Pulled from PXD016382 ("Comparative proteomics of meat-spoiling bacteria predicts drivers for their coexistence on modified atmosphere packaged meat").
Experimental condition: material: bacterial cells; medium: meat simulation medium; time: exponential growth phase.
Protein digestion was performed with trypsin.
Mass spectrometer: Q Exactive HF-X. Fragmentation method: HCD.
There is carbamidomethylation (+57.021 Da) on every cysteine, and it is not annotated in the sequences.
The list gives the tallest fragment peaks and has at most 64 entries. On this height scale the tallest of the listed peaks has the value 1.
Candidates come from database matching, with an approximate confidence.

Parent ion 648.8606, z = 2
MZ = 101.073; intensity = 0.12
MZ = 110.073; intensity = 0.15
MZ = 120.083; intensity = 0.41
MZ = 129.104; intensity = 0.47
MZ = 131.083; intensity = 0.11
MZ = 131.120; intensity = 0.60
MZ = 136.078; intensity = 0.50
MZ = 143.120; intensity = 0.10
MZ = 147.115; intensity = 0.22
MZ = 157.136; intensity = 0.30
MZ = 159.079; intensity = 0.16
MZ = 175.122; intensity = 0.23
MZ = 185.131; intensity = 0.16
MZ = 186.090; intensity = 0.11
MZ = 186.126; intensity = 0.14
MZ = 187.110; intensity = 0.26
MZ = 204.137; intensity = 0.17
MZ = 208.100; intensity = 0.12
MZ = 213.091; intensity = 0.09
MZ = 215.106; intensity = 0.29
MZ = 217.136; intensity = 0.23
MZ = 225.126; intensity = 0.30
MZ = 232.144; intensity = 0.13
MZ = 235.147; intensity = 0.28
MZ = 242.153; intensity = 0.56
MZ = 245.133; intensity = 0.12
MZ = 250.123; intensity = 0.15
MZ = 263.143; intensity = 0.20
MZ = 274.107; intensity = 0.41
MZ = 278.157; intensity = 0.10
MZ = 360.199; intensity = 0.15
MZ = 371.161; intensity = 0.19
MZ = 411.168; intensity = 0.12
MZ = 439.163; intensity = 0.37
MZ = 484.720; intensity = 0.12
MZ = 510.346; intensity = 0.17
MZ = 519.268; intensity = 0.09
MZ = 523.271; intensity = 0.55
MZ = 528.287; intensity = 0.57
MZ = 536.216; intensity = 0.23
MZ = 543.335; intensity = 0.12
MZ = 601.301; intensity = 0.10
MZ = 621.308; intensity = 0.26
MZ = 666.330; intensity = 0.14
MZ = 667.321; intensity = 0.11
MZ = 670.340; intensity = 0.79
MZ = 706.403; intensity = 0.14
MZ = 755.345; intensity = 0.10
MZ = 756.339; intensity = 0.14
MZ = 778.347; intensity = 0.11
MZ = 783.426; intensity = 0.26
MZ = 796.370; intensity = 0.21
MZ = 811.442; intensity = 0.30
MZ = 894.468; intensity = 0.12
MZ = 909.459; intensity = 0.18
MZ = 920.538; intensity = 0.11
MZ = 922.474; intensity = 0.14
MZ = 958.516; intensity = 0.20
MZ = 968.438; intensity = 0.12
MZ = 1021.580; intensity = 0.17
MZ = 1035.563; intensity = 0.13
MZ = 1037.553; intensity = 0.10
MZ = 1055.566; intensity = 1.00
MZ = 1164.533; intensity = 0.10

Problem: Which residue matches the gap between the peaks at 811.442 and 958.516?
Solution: Between the peaks lies a gap of 147.074, matching phenylalanine (F), for which the residue mass is 147.068.

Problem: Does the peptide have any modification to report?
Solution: No.

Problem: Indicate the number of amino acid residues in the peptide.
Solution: 11 amino acid residues.

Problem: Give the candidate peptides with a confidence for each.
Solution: LQPFGEDHLLK - very strong, 99%

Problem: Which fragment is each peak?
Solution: {"y(1) +K": 147.115, "y(4) +HLL": 510.346, "y(7) +GED": 811.442, "y(8) +F": 958.516, "y(9) +P": 1055.566, "y(9)++": 528.287, "b(2) +LQ": 242.153, "b(9)++": 519.268, "y(1)-H2O": 129.104, "y(9)-H2O": 1037.553, "b(2)-NH3": 225.126, "int(GEDH)": 439.163, "imm(Q)": 101.073, "imm(H)": 110.073, "imm(F)": 120.083}
Another precursor seems to contribute: TGDIGKYEGDQLFYQGR (3+, m/z 649.66): b(2) 159.079, y(1) 175.122, y(2) 232.144, b(3) 274.107, y(4) 523.271, y(5) 670.340, y(6) 783.426, b(11) 1164.533